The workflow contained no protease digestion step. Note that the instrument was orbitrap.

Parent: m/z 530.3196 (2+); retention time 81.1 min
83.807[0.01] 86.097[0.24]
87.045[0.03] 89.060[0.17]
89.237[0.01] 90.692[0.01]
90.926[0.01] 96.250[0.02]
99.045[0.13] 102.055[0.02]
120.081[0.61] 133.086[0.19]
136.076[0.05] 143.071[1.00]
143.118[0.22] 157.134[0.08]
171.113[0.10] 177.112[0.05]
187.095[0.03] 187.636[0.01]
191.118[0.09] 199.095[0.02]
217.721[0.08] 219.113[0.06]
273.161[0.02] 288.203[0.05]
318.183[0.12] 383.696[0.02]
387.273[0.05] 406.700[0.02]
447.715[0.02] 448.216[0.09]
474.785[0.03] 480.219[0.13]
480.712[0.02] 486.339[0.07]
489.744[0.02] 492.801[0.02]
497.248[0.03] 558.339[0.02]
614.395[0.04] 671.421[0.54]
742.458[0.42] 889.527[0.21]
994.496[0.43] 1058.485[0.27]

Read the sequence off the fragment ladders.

For precursor m/z 530.3196 and charge 2+: neutral mass 1058.625 Da.

Beginning at water plus a proton (19.018), read the y ions from the C-terminus:
y2 288.203: +269.185 = maybe L/I + R; order not shown
y3 387.273: +99.070 = V
y4 486.339: +99.066 = V
y5 614.395: +128.056 = Q
y6 671.421: +57.026 = G
y7 742.458: +71.037 = A
y8 889.527: +147.069 = F
Between the last y ion and the whole peptide (MH+): 170.10 = maybe A + V, or G + L/I; order not shown

b series, reading in from the N-terminus, initial value a proton (1.007):
b2 171.113: +170.106 = maybe A + V, or G + L/I; order not shown
b3 318.183: +147.070 = F

What the steps support is {170.106}FAGQVV{269.185}; they leave the rest open.

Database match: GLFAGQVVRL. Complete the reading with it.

170.106 = GL (calculated 170.106)
269.185 = RL (calculated 269.185)
Peptide mass: 1058.624 Da (calculated).

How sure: secure, 99%
Annotation:
y2: 288.203
y3: 387.273
y4: 486.339
y5: 614.395
y6: 671.421
y7: 742.458
y8: 889.527
b2: 171.113
b3: 318.183
a2: 143.118
FA-CO internal: 191.118
FA internal: 219.113
immonium L/I: 86.097
immonium F: 120.081